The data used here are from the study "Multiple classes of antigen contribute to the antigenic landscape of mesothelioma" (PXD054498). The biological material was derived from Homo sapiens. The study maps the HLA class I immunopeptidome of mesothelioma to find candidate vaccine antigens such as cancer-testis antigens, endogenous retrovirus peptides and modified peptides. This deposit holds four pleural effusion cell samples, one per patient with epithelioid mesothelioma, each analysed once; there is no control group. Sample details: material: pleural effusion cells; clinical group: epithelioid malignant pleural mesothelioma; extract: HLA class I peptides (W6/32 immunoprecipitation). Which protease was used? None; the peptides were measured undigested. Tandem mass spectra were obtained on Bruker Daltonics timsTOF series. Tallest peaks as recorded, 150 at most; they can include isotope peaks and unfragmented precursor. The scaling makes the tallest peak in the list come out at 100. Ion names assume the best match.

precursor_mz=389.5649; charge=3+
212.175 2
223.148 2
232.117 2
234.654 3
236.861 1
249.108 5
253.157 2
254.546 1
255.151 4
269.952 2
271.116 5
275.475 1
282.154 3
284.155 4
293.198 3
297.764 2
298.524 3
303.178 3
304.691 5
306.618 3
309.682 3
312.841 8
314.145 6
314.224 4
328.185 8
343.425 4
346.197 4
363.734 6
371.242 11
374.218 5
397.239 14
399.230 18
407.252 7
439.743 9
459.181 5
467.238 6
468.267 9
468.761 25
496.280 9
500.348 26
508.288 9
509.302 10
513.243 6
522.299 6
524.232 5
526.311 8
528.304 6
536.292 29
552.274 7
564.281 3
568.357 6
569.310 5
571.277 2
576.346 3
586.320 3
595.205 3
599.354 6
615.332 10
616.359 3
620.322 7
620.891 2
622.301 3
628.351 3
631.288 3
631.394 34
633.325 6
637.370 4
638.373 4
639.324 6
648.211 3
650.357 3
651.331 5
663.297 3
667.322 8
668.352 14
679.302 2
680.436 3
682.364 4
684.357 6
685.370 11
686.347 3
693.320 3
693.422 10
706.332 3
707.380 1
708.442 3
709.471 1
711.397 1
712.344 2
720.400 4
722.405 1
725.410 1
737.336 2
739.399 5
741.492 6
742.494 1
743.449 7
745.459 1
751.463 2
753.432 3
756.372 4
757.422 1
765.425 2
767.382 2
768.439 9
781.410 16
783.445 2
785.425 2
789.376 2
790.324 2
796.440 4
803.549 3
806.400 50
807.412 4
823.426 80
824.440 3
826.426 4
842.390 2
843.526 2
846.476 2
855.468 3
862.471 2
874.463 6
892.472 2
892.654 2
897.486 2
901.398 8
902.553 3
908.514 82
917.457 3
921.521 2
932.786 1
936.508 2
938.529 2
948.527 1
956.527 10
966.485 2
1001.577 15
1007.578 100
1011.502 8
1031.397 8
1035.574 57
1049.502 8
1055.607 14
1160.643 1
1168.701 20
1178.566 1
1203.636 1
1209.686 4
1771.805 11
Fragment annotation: b2-NH3 253.157, a3 371.242, b3 399.230, b7(2+) 468.761, y4 500.348, a4 508.288, b8-H2O(2+) 509.302, b4 536.292, y5 631.394, a5 639.324, b5 667.322, y6 768.439, b6-NH3 806.400, b6-NH3 13C 807.412, b6 823.426, b6 13C 824.440, y7 897.486, a7 908.514, b7 936.508, a8 1007.578, b8 1035.574
Putative peptide: LREHMRLVL, probability 0.99
Molecular formula: C51H91N17O12S
Calculated monoisotopic mass: 1165.6754 Da
Explained intensity: 50%
Bond coverage: 7 of 8
Protein match: TNF receptor-associated factor 5 (TRAF5, O00463)
Location: 246-254
Precursor neutral mass: 1165.673 Da